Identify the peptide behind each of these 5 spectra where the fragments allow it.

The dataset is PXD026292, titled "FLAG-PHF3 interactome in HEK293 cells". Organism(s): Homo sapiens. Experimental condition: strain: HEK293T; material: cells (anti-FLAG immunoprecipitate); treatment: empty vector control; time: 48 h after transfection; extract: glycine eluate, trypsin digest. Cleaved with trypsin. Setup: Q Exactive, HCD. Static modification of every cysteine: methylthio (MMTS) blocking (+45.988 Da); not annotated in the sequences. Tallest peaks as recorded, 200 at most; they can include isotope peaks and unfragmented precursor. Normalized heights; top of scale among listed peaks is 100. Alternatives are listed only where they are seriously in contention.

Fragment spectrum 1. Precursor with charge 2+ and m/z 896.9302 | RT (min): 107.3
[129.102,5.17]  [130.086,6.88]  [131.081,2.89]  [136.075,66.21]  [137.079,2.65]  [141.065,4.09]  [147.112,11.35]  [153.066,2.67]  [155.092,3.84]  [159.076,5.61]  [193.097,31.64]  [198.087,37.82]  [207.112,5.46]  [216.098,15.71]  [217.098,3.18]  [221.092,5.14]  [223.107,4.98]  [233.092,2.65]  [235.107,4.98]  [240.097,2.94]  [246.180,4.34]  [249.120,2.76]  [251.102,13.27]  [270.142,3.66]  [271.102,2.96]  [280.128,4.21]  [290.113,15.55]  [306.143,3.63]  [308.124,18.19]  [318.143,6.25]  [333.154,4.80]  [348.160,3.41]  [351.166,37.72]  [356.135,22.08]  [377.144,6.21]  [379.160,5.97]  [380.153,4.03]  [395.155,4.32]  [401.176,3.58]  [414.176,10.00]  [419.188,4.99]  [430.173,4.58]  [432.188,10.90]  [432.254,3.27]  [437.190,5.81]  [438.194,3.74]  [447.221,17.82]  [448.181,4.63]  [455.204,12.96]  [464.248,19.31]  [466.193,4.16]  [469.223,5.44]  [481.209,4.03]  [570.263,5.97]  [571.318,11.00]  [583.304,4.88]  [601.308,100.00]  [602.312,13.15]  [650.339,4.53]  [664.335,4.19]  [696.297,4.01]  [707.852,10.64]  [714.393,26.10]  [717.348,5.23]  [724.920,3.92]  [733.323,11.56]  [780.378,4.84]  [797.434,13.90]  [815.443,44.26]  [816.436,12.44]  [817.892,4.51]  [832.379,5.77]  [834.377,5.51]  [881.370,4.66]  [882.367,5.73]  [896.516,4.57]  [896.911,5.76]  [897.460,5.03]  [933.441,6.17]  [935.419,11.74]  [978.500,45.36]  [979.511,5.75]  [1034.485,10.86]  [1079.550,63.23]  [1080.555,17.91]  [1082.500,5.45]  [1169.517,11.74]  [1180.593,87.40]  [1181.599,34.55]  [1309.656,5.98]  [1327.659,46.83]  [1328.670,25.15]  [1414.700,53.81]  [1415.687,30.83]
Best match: no confident match

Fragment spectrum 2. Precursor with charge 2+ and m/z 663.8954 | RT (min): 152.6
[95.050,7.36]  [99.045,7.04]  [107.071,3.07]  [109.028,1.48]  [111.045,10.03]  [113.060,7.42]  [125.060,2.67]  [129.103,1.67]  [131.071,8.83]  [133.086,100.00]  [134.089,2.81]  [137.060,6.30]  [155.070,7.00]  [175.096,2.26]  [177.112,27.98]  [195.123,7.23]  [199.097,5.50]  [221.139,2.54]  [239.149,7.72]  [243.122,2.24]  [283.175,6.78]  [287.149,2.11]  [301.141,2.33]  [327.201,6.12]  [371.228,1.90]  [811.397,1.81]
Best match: no confident match

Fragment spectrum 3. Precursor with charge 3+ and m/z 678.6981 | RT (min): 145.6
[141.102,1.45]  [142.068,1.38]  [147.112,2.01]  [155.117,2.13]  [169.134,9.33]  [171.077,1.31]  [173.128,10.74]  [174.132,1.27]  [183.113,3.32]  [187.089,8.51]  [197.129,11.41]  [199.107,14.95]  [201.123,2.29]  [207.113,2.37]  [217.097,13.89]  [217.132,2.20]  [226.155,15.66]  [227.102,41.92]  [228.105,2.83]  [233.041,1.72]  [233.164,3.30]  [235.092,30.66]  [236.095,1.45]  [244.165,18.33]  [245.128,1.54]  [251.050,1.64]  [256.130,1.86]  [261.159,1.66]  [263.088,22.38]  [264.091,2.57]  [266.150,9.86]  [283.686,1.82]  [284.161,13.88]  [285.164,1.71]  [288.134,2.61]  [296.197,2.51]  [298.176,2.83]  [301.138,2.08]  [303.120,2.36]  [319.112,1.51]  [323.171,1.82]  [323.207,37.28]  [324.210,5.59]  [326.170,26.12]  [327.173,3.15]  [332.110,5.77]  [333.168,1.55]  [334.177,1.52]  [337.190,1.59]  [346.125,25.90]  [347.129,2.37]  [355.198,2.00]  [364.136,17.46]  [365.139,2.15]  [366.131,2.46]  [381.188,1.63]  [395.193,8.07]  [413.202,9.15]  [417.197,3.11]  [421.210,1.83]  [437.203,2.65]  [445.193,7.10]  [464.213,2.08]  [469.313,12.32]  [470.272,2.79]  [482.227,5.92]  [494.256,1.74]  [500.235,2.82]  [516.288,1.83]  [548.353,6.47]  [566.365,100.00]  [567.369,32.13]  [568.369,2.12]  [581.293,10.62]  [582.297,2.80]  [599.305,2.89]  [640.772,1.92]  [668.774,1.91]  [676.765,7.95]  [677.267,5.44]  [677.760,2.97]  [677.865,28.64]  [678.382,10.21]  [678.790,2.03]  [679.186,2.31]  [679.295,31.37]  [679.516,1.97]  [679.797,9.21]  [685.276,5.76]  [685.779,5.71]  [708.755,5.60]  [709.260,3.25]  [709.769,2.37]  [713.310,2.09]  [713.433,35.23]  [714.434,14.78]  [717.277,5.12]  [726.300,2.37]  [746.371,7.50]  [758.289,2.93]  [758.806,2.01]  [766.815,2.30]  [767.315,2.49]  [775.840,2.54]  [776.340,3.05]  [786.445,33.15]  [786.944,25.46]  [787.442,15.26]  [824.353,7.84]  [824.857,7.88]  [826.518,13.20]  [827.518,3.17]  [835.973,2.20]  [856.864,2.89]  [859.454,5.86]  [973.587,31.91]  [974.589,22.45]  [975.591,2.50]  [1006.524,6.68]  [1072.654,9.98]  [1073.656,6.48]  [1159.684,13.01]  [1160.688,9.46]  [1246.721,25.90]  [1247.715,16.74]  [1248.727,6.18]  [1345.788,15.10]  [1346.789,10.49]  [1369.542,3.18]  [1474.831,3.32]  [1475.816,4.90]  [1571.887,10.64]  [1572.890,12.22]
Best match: unknown

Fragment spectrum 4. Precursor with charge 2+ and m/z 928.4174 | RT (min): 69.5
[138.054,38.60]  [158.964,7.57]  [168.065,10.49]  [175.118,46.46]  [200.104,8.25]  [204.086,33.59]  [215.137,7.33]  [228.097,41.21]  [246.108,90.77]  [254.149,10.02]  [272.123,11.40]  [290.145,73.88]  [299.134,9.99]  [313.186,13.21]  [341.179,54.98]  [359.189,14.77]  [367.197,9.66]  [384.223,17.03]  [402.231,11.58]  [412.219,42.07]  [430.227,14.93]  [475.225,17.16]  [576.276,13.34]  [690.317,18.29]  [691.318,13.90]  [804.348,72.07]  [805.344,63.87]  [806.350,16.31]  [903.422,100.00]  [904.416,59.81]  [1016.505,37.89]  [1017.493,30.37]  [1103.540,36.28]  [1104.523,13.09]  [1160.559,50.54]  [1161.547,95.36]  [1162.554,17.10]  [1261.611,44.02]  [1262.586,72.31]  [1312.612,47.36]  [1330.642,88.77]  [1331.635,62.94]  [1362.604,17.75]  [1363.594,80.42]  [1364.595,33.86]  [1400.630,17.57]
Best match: unknown

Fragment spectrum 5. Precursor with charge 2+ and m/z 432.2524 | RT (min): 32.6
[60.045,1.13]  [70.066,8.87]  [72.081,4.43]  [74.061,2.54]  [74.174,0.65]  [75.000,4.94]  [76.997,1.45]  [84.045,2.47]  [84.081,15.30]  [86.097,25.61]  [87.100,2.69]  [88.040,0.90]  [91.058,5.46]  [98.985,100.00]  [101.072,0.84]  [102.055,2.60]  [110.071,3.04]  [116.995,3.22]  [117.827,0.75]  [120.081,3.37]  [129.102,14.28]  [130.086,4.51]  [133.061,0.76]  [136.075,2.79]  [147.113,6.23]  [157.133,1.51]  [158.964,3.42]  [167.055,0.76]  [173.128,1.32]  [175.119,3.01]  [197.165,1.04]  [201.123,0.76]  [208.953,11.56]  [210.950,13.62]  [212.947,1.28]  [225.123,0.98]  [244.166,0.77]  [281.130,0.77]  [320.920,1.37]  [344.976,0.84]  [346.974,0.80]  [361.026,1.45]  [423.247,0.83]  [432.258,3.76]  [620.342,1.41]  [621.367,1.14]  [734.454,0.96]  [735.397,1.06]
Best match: KPEAPPPK
Confidence: about even, 50%
Close rivals: nothing close
Fragment ions:
84.08: K-NH3 immonium
129.10: y1-H2O
70.07: P immonium
147.11: y1
130.09: y1-NH3
102.06: E immonium
84.05: E-H2O immonium
620.34: b6
735.40: y7
423.25: precursor-H2O++
244.17: y2